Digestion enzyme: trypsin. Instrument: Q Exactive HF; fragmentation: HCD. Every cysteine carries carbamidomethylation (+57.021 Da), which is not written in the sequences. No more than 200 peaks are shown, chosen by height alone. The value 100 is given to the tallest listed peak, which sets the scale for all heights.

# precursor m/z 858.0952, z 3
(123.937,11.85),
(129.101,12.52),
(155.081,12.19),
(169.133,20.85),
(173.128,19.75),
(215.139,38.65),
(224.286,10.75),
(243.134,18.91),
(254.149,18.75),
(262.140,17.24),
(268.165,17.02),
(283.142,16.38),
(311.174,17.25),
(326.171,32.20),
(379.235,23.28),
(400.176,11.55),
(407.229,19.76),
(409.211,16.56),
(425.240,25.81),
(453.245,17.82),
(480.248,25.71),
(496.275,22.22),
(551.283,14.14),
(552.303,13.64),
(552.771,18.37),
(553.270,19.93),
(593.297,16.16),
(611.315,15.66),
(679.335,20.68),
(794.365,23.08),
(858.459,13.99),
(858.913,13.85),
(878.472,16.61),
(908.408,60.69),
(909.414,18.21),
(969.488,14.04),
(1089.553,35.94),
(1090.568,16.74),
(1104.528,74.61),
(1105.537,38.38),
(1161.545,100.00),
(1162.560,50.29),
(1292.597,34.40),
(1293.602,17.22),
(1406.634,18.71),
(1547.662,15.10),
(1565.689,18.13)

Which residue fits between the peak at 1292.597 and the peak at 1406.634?
Here the gap is 114.037, a match for asparagine (N) with its residue mass of 114.043.

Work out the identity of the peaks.
129.101 y1-H2O+, 155.081 int GP, 215.139 a2+, 243.134 b2+, 254.149 int GPV, 262.140 y2+, 268.165 int PAV, 283.142 int ANP, 311.174 int PVN, 326.171 b3-H2O+, 409.211 y3+, 425.240 b4-H2O+, 480.248 y4+, 496.275 b5-H2O+, 551.283 y5+, 552.771 y10++, 553.270 y10++ M+1, 611.315 b6-NH3+, 679.335 y6+, 794.365 y7+, 878.472 b9-NH3+, 908.408 y8+, 909.414 y8+ M+1, 1104.528 y10+, 1105.537 y10+ M+1, 1161.545 y11+, 1292.597 y12+, 1293.602 y12+ M+1, 1406.634 y13+, 1547.662 y15-NH3+

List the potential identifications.
ELTVANPAVLGTNMGPVNDQAAFDK
Certainty: 0.99

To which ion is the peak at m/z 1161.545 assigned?
The ion y11+ gives the peak at m/z 1161.545; it corresponds to the last 11 residues (GPVNDQAAFDK), charge 1+.

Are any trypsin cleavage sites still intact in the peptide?
None.

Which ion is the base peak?
The ion observed at m/z 1161.545 is y11+. It represents the last 11 residues (GPVNDQAAFDK), charge 1+.